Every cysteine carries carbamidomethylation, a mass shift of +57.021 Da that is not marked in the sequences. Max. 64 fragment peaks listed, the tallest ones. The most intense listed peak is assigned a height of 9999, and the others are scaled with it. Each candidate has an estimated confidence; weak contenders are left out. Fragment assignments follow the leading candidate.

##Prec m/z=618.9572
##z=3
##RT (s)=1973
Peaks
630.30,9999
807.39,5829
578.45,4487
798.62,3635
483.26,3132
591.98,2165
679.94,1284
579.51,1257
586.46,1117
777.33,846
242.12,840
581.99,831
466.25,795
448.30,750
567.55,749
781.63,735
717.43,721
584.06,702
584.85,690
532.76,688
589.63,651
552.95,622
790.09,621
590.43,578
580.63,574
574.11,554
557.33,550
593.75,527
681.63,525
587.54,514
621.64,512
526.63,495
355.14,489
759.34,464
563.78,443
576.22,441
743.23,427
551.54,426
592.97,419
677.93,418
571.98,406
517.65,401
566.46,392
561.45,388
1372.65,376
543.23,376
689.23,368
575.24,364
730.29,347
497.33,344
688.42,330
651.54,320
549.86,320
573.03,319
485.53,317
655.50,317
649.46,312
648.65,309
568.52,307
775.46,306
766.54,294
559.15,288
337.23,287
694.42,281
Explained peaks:
y5: 483.26
y6 +M(ox): 630.30
y7 +S: 717.43
y11^2+: 581.99
y13^2+ +VP: 679.94
y14^2+ +T: 730.29
y16^2+ +PG: 807.39
b2 +IQ: 242.12
b5 +PGT: 497.33
b13: 1372.65
y5-17: 466.25
y16-18^2+: 798.62
b6-18: 578.45
b6-18 M+1: 579.51
Top hit: IQPGTVPGCNNSM(ox)PGGPR
Confidence: good, 90%
PTMs: oxidation on M13
Elemental formula: C75H123N25O26S2
Theoretical neutral mass: 1853.8513 Da
Share of listed intensity explained: 57%
Bonds covered: 7 of 17
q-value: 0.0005
Protein: Phospholipid phosphatase-related protein type 4 (Plppr4, Q7TME0)
Residues: 506-523
Neutral mass: 1853.850 Da
Residues the ladder does not order: I1-Q2, P3-G4, V6-P7, G8-N11, P14-R18

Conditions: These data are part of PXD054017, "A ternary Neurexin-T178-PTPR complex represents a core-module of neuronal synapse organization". The study's record names Mus musculus and Rattus norvegicus. Experimental condition: material: brain membrane fraction; treatment: affinity purification with anti-NXPH3; method: Orbitrap Elite, CID top10. enzyme=trypsin. Fragmented by CID. Low-resolution MS/MS; allow 0.5 m/z on fragment masses.